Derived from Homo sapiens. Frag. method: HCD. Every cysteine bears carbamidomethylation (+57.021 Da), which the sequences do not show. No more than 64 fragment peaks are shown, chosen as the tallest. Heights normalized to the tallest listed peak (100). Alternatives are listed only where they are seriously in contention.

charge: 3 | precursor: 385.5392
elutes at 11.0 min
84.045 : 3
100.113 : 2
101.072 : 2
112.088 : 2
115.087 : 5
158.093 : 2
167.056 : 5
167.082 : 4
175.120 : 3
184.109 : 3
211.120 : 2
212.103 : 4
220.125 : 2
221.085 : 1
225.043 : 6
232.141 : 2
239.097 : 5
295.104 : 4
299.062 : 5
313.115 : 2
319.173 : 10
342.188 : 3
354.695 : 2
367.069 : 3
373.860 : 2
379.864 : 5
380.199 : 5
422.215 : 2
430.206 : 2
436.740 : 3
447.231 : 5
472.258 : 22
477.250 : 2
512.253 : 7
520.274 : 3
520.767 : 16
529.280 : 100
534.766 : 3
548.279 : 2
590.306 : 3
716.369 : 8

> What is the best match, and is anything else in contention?
PNARPATQSGR 0.99

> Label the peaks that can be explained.
y1	175.120
y2	232.141
y3	319.173
y4	447.231
y5	548.279
y7	716.369
y8²⁺	436.740
y9²⁺	472.258
y10²⁺	529.280
b2	212.103
b4²⁺	220.125
b7²⁺	354.695
y1-NH3	158.093
y4-NH3	430.206
y10-H2O²⁺	520.274
y10-NH3²⁺	520.767
b4-NH3	422.215
b4-H2O²⁺	211.120
b6-NH3	590.306
a2	184.109
precursor-NH3³⁺	379.864
NAR internal	342.188
immonium Q-NH3	84.045
immonium Q	101.072
immonium R-NH3	112.088
precursor-NH3³⁺ M+1	380.199